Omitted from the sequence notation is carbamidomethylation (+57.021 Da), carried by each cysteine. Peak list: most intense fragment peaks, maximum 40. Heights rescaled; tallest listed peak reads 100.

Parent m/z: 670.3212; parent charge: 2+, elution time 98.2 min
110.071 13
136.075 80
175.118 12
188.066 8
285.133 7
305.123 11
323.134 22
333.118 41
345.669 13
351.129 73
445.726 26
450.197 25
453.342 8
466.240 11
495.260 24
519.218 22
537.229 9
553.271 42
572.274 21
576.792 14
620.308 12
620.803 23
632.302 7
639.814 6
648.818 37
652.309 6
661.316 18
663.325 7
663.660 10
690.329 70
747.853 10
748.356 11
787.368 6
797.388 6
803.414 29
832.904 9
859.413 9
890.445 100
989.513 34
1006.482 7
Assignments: y1 +R (175.118), y4 +SGF (466.240), y5 +S (553.271), y6 +H (690.329), y6²⁺ (345.669), y7 +I (803.414), y8 +S (890.445), y8²⁺ (445.726), y9 +V (989.513), y9²⁺ (495.260), y10²⁺ +Y (576.792), y11²⁺ +S (620.308), b2 +[+43.0058]-GS (188.066), b3 +Y (351.129), b4 +V (450.197), b5 +S (537.229), b7 +IH (787.368), b3-H2O (333.118), b5-H2O (519.218), b6-H2O (632.302), a3 (323.134), precursor-H2O²⁺ (661.316), Imm-H (110.071), Imm-Y (136.075)
Likeliest peptide: [+43.0058]-GSYVSIHSSGFR (prob. 0.99)
Modifications: carbamylation on the N-terminus
Elemental formula: C58H86N18O19
Precursor error: -2.8 ppm
Stretches of unproven order: S9-F11

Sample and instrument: Source organism: Homo sapiens. Protease for the digest: trypsin. Tandem mass spectra were obtained by HCD.